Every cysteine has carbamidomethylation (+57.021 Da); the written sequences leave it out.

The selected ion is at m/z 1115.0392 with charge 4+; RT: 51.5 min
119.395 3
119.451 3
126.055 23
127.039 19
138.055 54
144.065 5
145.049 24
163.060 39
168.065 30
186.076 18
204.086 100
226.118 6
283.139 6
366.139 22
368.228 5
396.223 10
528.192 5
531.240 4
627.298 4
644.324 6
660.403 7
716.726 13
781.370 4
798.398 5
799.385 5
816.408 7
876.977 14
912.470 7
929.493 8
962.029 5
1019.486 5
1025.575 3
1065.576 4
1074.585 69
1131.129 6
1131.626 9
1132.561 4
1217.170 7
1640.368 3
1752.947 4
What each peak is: none
Top candidate: none found

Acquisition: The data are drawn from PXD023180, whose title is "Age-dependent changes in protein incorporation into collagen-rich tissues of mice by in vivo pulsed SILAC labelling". Sample organism: Mus musculus. Conditions of this sample: treatment: pulsed SILAC heavy lysine diet. Digest: trypsin. Tandem mass spectra were obtained by HCD.